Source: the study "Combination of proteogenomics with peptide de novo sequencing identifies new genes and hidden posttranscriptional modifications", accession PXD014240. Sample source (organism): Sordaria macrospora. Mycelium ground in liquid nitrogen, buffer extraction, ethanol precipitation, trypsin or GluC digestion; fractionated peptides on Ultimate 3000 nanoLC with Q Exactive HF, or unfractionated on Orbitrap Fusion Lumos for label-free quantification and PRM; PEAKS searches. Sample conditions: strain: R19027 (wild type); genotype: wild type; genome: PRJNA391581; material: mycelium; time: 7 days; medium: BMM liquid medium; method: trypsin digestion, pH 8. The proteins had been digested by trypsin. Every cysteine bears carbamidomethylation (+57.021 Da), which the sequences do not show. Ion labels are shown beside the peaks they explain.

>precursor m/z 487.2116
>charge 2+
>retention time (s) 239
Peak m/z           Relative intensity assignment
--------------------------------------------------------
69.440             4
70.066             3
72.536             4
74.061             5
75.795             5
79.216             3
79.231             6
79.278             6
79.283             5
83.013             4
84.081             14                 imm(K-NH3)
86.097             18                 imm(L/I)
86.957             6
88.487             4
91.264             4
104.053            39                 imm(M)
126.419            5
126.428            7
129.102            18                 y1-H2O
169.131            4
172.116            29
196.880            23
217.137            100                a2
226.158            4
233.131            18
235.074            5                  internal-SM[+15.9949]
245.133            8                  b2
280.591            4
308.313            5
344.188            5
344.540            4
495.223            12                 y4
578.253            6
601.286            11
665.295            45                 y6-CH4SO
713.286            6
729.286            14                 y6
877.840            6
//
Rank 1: MLSM[+15.9949]SNM[+15.9949]K
Est. probability: 90%
Modifications: oxidation on M4 and oxidation on M7 | Chemical formula: C37H68N10O14S3 | Theoretical neutral mass: 972.4079 Da | Bond coverage: 2 of 7 | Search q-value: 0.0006 | Neutral mass: 972.409 Da | Order not shown by the fragments: M1-L2, S3-M4, S5-K8